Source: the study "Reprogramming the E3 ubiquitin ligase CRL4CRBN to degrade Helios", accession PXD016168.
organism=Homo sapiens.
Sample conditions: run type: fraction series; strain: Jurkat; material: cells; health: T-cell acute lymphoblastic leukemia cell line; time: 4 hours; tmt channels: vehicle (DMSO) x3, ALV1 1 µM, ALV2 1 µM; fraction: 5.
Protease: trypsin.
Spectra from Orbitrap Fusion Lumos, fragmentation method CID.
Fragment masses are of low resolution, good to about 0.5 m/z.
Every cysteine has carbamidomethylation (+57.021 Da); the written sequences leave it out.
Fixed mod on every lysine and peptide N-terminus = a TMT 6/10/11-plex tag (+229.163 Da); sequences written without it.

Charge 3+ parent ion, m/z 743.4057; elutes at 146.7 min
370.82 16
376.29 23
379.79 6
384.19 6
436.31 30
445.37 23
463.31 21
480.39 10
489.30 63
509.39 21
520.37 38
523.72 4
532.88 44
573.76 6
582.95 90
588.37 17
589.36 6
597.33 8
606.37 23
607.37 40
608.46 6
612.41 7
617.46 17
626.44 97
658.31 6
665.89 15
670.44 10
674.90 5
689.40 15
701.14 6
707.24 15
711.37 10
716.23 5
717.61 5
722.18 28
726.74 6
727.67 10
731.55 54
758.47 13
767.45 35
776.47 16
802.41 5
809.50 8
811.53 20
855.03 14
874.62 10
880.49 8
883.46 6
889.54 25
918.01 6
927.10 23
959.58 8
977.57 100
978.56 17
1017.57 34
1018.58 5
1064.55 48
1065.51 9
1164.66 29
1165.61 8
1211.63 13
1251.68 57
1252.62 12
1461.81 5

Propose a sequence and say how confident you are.
SASITSLQFSPLCSGSK (99%)

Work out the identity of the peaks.
376.29 y1 +K, 463.31 y2 +S, 520.37 y3 +G, 607.37 y4 +S, 767.45 y5 +C, 384.19 y5^2, 880.49 y6 +L, 977.57 y7 +P, 489.30 y7^2, 1064.55 y8 +S, 532.88 y8^2, 1211.63 y9 +F, 606.37 y9^2, 670.44 y10^2 +Q, 588.37 b4, 689.40 b5 +T, 776.47 b6 +S, 889.54 b7 +L, 1017.57 b8 +Q, 509.39 b8^2, 1164.66 b9 +F, 582.95 b9^2, 1251.68 b10 +S, 626.44 b10^2, 674.90 b11^2 +P, 1461.81 b12 +L, 731.55 b12^2, 811.53 b13^2 +C, 855.03 b14^2 +S, 883.46 b15^2 +G, 927.10 b16^2 +S, 959.58 y7-H2O, 523.72 y8-H2O^2, 597.33 y9-H2O^2, 758.47 b6-H2O, 573.76 b9-H2O^2, 617.46 b10-H2O^2, 665.89 b11-H2O^2, 802.41 b13-H2O^2, 874.62 b15-H2O^2, 918.01 b16-H2O^2, 445.37 y2-H2O or b7^2, 608.46 y4 isotope, 978.56 y7 isotope, 1018.58 b8 isotope, 1065.51 y8 isotope, 1165.61 b9 isotope, 1252.62 b10 isotope

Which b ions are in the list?
b4, b5, b6, b7, b8, b9, b10, b11, b12, b13, b14, b15 and b16.

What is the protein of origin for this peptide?
PH-interacting protein (PHIP, Q8WWQ0), residues 267 to 283.

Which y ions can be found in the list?
y1, y2, y3, y4, y5, y6, y7, y8, y9 and y10.

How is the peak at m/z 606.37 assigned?
m/z 606.37 is due to y9^2, that is, the last 9 residues (FSPLCSGSK), charge 2+.